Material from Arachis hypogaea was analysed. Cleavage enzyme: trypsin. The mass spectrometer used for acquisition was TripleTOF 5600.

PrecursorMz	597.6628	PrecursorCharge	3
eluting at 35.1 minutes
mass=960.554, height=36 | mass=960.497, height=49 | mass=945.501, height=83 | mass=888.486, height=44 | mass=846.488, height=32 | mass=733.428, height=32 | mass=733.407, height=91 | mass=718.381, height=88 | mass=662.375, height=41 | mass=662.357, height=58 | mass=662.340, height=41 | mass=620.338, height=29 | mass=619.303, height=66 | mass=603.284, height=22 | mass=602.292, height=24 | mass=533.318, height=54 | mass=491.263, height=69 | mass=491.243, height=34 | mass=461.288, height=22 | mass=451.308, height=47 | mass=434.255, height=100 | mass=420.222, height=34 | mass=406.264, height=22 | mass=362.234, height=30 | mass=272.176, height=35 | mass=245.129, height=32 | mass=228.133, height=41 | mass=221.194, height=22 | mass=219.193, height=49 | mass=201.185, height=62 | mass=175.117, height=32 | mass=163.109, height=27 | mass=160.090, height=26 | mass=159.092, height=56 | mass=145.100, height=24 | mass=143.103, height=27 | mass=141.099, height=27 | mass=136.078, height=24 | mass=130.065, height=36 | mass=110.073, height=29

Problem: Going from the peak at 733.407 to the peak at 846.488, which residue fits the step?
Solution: Here the gap is 113.081, a match for leucine or isoleucine (L/I) with its residue mass of 113.084.

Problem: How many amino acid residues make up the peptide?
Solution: Residue count: 15.

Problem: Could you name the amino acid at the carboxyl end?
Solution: Arginine (R)

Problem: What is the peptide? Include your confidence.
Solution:
- [iTRAQ8plex]-EVEAIGGIVQASASR	99%

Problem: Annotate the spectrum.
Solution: y1 175.117 | VQ internal 228.133 | y2-NH3 245.129 | a1 406.264 | y4 420.222 | b1 434.255 | y5 491.263 | b2 533.318 | y6-NH3 602.292 | b3 662.375 | y7 718.381 | b4 733.407 | b5 846.488 | y9 888.486 | y10 945.501

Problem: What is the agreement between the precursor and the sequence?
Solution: Using the theoretical m/z of 597.6686, one obtains an error of -9.8 ppm.